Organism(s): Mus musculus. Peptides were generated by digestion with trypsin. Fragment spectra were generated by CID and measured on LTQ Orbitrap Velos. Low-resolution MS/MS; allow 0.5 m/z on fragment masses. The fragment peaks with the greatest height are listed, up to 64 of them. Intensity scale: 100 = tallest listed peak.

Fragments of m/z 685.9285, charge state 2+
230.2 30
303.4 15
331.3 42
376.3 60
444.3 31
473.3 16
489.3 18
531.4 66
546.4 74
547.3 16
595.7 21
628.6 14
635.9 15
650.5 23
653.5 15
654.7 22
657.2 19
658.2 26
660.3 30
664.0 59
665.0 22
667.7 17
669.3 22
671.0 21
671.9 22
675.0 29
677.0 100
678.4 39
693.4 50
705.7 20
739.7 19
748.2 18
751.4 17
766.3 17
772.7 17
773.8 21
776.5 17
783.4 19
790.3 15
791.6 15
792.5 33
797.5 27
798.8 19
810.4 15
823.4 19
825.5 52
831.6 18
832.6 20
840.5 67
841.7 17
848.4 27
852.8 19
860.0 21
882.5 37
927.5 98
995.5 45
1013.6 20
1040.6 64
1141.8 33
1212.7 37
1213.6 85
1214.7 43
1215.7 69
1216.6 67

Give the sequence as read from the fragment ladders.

Neutral mass 1369.842 Da (precursor m/z 685.9285, 2+).

Stepping through the y ions from the C-terminus, beginning from water plus a proton (19.018):
y1 376.3: +357.3 = K(+229.16)
y2 489.3: +113.0 = L/I
y3 546.4: +57.1 = G
y4 693.4: +147.0 = F
y5 840.5: +147.1 = F
y6 927.5: +87.0 = S
y7 1040.6: +113.1 = L/I
From the end of the y ladder to the whole peptide (MH+): 330.2 = T with the terminal +229.16

b fragments, read from the N-terminus, starting with one proton (1.007):
b1 331.3: +330.3 = T with the terminal +229.16
b2 444.3: +113.0 = L/I
b3 531.4: +87.1 = S
b4 678.4: +147.0 = F
b5 825.5: +147.1 = F
b6 882.5: +57.0 = G
b7 995.5: +113.0 = L/I
MH+ minus water minus the last b ion: 357.3 = K(+229.16)

It matches [TMT6plex]-TLSFFGLK[TMT6plex], which is 1369.838 Da by calculation. The masses do not tell L from I, so that choice is not read from the ladders.

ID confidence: 99%
Peaks accounted for:
* 376.3 = y1
* 489.3 = y2
* 546.4 = y3
* 693.4 = y4
* 840.5 = y5
* 927.5 = y6
* 1040.6 = y7
* 331.3 = b1
* 444.3 = b2
* 531.4 = b3
* 678.4 = b4
* 825.5 = b5
* 882.5 = b6
* 995.5 = b7
* 823.4 = y5-NH3
* 797.5 = a5
* 677.0 = prec-H2O(2+)
* 547.3 = y3 13C
* 841.7 = y5 13C